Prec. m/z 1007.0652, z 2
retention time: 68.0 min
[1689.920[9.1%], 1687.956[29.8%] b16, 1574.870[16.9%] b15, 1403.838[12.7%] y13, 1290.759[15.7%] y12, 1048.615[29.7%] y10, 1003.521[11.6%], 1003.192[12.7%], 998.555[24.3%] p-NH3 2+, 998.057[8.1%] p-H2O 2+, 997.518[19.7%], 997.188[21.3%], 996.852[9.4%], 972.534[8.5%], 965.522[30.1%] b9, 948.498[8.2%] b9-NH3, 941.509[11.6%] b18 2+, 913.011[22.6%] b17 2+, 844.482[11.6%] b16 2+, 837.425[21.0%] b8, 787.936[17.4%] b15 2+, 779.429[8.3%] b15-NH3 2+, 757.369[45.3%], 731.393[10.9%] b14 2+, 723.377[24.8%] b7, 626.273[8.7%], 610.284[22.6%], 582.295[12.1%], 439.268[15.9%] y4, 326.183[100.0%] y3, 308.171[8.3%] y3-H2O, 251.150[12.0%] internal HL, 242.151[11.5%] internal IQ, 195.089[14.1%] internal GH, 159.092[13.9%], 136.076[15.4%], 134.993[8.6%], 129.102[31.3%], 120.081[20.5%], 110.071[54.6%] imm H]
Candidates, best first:
  TSNLGHLNKPSIQALIHGL - 99%
Molecular formula: C89H149N27O26
Theoretical neutral mass: 2012.1167 Da
Error: -0.4 ppm
Cleavages seen: 9 of 18
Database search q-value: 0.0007
Source protein: 26S proteasome non-ATPase regulatory subunit 14 (PSMD14, O00487)
Residues: 178-196
Observed mass: 2012.116 Da
Stretches of unproven order: T1-H6, P10-A14

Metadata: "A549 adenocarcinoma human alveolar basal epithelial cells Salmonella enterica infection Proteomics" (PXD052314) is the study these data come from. Species listed for the study: Escherichia coli and Homo sapiens. Sample details: strain: A549; material: cells. Which protease was used? None; the peptides were measured undigested. Acquisition: HCD on Orbitrap Exploris 480.